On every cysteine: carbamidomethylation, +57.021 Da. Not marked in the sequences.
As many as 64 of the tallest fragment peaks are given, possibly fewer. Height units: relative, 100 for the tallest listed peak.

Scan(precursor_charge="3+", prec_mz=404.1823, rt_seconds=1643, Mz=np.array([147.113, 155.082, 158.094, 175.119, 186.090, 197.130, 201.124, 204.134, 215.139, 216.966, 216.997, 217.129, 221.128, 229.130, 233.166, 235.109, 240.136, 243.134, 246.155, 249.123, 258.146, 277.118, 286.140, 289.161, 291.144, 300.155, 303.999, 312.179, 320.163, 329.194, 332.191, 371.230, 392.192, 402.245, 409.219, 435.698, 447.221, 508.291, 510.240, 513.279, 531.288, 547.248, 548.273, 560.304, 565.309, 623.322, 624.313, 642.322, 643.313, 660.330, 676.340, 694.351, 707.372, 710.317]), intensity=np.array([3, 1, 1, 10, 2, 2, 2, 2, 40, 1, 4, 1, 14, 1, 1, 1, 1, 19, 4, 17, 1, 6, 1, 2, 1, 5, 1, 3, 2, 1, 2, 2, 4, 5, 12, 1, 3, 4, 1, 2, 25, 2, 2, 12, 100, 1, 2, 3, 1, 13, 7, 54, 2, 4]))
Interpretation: LYSCLDHM[Oxidation]R
Assignment confidence: 35%
Lower-ranked matches: none of these - 65%
Neutral mass: 1209.525 Da
Annotated peaks: 158.094 is y1-NH3, 175.119 is y1, 510.240 is y4-CH4SO, 623.322 is y5-CH4SO
Likely also present: IEGVYAR (2+, m/z 404.22): 243.134 is b2, 246.155 is y2, 300.155 is b3, 409.219 is y3, 508.291 is y4, 565.309 is y5, 694.351 is y6

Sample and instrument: Sample from Bos taurus. Sample conditions: material: testes parenchyma. Enzyme used for proteolysis: trypsin. The peptide ions were fragmented by HCD; the mass spectrometer was Q Exactive.